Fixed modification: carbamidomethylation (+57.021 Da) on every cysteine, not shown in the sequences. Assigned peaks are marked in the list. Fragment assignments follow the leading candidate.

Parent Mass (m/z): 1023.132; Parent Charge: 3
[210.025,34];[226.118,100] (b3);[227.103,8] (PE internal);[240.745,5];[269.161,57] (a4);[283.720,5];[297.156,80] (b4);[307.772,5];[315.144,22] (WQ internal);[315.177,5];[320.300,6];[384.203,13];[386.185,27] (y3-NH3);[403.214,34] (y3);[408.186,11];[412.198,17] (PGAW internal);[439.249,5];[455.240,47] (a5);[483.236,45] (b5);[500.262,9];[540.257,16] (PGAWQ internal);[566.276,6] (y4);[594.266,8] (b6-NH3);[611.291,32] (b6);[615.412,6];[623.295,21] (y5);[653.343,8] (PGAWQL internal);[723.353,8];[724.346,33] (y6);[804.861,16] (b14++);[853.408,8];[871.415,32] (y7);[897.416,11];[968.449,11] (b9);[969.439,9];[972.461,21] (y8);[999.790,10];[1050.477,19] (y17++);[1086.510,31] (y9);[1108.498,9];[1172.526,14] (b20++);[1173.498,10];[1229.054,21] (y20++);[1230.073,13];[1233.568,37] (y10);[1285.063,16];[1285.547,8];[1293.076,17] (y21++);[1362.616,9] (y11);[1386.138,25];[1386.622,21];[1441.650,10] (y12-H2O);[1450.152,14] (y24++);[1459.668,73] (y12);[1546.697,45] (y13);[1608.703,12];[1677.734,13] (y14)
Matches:
1) APGAWQLEDERHMSPEFNTFTGYPMR	0.99
PTMs: none; Molecular formula: C136H195N37O41S2; Monoisotopic mass: 3066.3753 Da; Intensity explained: 78%; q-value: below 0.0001; Protein match: Uncharacterized protein (LtaPh_2701800, A0A640KK98); Residues: 47-72; Protein's organism: Leishmania tarentolae; Neutral mass: 3066.374 Da; Residues the ladder does not order: A1-P2, L7-D9, E10-H12, P24-R26

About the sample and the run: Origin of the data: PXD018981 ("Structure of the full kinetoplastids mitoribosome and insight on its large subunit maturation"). The study's record names Leishmania tarentolae and Trypanosoma cruzi cruzi. Digestion: trypsin. Recorded on Q Exactive.